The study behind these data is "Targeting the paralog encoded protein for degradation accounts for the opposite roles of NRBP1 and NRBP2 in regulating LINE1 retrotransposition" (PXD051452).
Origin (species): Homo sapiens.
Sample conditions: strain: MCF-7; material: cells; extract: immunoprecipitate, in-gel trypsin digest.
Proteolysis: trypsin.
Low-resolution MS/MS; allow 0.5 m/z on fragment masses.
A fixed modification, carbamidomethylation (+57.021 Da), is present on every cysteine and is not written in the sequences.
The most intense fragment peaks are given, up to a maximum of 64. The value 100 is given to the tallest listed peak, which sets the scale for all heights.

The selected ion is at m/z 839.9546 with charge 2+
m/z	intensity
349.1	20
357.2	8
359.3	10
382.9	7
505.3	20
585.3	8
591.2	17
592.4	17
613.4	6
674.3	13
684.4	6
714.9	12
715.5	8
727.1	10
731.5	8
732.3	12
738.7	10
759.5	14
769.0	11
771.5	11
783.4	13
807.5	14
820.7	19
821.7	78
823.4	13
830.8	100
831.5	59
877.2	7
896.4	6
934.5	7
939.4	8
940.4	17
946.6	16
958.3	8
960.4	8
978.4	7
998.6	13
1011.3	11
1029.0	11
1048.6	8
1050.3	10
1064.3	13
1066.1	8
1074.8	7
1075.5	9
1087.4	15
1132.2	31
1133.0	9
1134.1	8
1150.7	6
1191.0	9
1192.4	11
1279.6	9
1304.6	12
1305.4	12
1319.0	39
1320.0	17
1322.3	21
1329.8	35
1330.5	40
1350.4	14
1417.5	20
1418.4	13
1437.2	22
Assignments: 357.2 -> y3 +LPK, 613.4 -> y5 +E[+14.0157]I, 684.4 -> y6 +A, 783.4 -> y7 +V, 1075.5 -> y9 +EY, 1132.2 -> y10 +G, 1279.6 -> y11 +F, 1350.4 -> y12 +A, 1066.1 -> b10, 1322.3 -> b12 +E[+14.0157]I, 382.9 -> b4-NH3, 1192.4 -> b11-NH3, 1417.5 -> b13-H2O, 830.8 -> precursor-H2O++, 831.5 -> precursor-NH3++
Leading candidate: QLSAFGEYVAE[+14.0157]ILPK
Est. probability: 90%
Modified residues: methylation on E11
Formula: C79H123N17O23
Calculated monoisotopic mass: 1677.8978 Da
Precursor mass error: -1.9 ppm
Share of listed intensity explained: 31%
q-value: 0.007
From protein: NADH dehydrogenase [ubiquinone] iron-sulfur protein 3, mitochondrial (NDUFS3, O75489)
Protein's organism: Homo sapiens
Neutral mass: 1677.895 Da
Order not fixed by the main ion series: Q1-S3, E7-Y8, E11-I12, L13-K15